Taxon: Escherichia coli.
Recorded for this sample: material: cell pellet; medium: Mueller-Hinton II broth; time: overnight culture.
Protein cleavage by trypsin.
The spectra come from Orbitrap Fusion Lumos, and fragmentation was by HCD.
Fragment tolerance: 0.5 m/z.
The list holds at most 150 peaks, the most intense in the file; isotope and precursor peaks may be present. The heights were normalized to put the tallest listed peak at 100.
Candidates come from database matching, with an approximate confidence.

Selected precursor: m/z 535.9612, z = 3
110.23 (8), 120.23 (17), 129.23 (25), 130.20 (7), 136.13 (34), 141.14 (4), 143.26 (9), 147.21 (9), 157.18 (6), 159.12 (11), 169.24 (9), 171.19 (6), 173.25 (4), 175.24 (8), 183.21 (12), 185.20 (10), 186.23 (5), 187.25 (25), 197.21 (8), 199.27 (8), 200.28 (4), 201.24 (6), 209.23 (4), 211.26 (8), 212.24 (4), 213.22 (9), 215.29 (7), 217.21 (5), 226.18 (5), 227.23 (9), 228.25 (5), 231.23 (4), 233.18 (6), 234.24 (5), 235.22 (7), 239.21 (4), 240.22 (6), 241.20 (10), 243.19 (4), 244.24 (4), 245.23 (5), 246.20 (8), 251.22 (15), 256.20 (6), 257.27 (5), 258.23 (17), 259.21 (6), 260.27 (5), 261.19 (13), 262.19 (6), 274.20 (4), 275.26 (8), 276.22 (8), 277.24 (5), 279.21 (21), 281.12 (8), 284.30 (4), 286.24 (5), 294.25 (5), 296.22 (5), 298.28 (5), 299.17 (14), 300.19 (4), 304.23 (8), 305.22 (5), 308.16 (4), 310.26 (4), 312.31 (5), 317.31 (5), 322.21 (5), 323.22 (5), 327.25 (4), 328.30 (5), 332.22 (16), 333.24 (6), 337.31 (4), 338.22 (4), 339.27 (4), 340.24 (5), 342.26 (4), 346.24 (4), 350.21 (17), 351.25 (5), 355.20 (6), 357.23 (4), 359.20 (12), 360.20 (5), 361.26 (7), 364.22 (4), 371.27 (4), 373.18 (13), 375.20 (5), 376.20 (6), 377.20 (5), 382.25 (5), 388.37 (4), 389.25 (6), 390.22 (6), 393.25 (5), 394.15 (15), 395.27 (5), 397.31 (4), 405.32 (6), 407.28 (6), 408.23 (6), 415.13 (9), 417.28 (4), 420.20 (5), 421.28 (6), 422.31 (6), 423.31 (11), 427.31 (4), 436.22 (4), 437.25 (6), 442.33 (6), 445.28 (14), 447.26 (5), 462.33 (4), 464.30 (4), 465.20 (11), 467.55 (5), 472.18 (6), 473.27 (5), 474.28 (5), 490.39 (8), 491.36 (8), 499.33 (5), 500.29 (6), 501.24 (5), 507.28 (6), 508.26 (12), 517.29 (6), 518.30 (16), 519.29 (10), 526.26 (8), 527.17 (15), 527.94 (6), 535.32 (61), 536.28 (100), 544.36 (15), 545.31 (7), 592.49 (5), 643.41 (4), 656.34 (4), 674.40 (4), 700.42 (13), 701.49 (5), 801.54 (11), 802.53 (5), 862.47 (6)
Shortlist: {"MNLMTTITGVVLAGGK": "99%"}
Modified residues: none; Formula: C69H124N18O21S2; Calculated mass: 1604.8630 Da; Bond coverage: 11 of 15; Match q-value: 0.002; Source protein: Molybdenum cofactor guanylyltransferase (mobA, P58221); Protein positions: 1-16; Measured neutral mass: 1604.862 Da; Residues the ladder does not order: M1-N2, M4-T5, T6-I7
Peaks accounted for:
| m/z | ion |
|---|---|
| 147.21 | y1 |
| 246.20 | b2 |
| 261.19 | y3 |
| 332.22 | y4 |
| 359.20 | b3 |
| 445.28 | y5 |
| 508.26 | y11(2+) |
| 544.36 | y6 |
| 545.31 | y6+i |
| 643.41 | y7 |
| 700.42 | y8 |
| 701.49 | y8+i |
| 801.54 | y9 |
| 802.53 | y9+i |